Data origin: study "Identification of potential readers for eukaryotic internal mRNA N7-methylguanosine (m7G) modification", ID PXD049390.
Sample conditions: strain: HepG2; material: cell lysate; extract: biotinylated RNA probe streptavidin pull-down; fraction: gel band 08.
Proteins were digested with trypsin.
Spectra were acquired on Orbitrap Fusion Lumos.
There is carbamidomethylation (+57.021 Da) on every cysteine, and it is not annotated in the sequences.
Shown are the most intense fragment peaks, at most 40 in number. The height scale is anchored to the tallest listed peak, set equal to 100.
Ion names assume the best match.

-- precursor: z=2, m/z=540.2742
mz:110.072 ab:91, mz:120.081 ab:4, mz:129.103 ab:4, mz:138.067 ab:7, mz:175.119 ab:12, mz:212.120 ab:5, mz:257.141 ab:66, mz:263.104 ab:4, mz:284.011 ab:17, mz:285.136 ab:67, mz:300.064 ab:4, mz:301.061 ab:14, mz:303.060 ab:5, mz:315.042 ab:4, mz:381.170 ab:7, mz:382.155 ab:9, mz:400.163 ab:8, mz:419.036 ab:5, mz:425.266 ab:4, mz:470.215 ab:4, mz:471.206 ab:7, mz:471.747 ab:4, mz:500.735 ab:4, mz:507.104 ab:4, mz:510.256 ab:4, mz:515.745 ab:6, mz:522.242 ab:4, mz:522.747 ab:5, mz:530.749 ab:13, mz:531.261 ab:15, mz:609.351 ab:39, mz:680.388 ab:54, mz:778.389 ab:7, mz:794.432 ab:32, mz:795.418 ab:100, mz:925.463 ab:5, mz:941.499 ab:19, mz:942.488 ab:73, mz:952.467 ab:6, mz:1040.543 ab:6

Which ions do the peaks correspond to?
m/z 175.119: y1
m/z 425.266: y3
m/z 609.351: y5
m/z 680.388: y6
m/z 795.418: y7
m/z 942.488: y8
m/z 471.747: y8++
m/z 285.136: b2
m/z 400.163: b3
m/z 471.206: b4
m/z 778.389: y7-NH3
m/z 925.463: y8-NH3
m/z 382.155: b3-H2O
m/z 257.141: a2
m/z 263.104: internal FN(deam)
m/z 110.072: imm. H
m/z 120.081: imm. F

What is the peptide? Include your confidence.
1. HFN(deam)APSHIR | almost certain

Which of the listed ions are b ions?
b2, b3 and b4.

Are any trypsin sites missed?
It has none.

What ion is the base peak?
For m/z 795.418, the assignment is y7: the last 7 residues (NAPSHIR), charge 1+.